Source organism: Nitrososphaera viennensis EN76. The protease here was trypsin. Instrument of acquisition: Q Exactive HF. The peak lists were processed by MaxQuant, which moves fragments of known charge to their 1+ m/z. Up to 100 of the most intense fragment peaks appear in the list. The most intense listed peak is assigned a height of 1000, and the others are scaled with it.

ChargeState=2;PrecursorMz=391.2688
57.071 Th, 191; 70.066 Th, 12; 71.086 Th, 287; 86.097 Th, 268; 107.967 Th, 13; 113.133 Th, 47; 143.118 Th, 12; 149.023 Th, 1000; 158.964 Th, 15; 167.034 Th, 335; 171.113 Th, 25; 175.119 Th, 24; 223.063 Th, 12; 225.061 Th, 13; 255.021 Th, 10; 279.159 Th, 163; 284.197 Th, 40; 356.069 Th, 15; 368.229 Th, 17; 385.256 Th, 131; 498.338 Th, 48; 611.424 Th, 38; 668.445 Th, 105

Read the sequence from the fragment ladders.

The precursor, m/z 391.2688 with charge state 2+, has neutral mass 780.523 Da.

y fragments, read from the C-terminus, starting with one water and one proton (19.018):
y1 175.119: +156.101 = R
y3 385.256: +210.137 = a mass that would fit L/I + P
y4 498.338: +113.082 = L/I
y5 611.424: +113.086 = L/I
y6 668.445: +57.021 = G
Mass difference, last y ion to MH+: 113.09 = L/I

b series from the N-terminal end, starting value H+ (1.007):
b2 171.113: +170.106 = a mass that would fit A + V, or G + L/I
b3 284.197: +113.084 = L/I

The steps fix LGLL{210.137}R, where a mass stands for residues that they leave open. Read L as L or I.

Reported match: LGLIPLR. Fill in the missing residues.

Gap 210.137 -> PL (210.137)
The whole peptide comes to 780.522 Da, against 780.523 measured.

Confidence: high, 99%
Peak identities: imm(P) at 70.066, imm(L/I) at 86.097, a2 at 143.118, b2 at 171.113, y1 at 175.119, b3 at 284.197, y3-NH3 at 368.229, y3 at 385.256, y4 at 498.338, y5 at 611.424, y6 at 668.445